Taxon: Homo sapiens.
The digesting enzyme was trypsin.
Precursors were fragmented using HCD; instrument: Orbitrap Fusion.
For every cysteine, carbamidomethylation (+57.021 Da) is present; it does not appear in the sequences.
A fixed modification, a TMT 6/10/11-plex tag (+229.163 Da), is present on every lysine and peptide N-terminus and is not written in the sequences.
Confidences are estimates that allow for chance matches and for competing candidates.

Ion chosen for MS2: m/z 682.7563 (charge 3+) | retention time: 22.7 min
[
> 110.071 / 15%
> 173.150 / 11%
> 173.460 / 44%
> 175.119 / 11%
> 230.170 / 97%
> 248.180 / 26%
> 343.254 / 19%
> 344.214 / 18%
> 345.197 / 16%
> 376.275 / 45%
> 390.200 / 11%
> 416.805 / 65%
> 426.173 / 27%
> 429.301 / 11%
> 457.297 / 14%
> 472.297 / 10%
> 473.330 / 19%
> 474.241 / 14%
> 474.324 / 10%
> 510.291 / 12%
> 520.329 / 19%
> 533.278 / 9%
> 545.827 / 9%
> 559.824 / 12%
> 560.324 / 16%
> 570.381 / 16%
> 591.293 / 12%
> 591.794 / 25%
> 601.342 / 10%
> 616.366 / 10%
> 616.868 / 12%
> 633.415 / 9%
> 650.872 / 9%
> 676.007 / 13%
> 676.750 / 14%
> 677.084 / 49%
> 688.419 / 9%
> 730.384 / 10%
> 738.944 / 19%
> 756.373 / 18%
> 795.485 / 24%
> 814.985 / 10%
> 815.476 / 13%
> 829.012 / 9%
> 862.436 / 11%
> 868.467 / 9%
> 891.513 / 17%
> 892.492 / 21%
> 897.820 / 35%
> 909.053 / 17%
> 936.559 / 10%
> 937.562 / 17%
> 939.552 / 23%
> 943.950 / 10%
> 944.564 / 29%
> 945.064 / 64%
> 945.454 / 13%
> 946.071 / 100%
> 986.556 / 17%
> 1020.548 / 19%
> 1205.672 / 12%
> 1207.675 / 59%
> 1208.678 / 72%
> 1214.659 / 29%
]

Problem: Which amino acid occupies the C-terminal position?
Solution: K, that is, lysine.

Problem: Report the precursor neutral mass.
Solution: That works out to 2045.247 Da: (m/z − 1.00728) × 3.

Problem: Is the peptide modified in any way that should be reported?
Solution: The answer is no.

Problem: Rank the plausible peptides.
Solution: NILTSNNIDVKK
Reliability: 0.99

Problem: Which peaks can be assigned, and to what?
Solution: cleaved tag (230.170), y3 2+ (416.805), precursor-NH3 3+ (677.084), y1 (376.275), b9 (1214.659), y10 2+ (795.485), y9 2+ (738.944), b1 (344.214), b7 (986.556), b3 (570.381), b2 (457.297), precursor-H2O 3+ (676.750), a2 (429.301), y8 2+ (688.419)

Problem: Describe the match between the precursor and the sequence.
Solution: Since the calculated m/z is 682.7557, the error works out to +0.9 ppm.

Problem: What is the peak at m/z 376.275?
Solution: m/z 376.275 is identified as y1, representing the last residue (K), charge 1+.

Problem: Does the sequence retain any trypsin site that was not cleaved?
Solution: Yes, 1; the enzyme did not cut after K11.